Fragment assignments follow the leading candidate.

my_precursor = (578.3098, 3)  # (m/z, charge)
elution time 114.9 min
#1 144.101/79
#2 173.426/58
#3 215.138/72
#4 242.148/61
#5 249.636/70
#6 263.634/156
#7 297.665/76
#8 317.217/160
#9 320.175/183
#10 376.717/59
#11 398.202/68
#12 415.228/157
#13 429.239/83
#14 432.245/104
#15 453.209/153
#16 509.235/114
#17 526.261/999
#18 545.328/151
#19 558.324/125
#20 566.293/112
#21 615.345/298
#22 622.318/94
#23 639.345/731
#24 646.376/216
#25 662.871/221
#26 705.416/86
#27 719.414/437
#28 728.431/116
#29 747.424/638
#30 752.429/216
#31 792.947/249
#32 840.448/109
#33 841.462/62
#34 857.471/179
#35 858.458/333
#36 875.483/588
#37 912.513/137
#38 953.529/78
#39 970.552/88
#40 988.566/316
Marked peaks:
317.217: y3
432.245: y4
545.328: y5
646.376: y6
747.424: y7
875.483: y8
988.566: y9
857.471: y8-18
858.458: y8-17
429.239: y8-18(2+)
970.552: y9-18
Best hit: (ac)-M(ox)ISNQILQTTLDGLK
Confidence: 99%
Modified residues: acetylation on the N-terminus and oxidation on M1
Elemental formula: C74H129N19O26S
Precursor mass error: -0.1 ppm
Explained intensity: 35%
Bonds covered: 7 of 14
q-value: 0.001
Measured neutral mass: 1731.908 Da

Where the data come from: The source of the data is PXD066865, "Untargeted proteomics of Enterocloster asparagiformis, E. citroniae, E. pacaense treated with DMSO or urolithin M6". Sample details: material: cell lysate; treatment: vehicle (DMSO); time: 4 h. Digestion enzyme: trypsin. Source instrument: Orbitrap Fusion.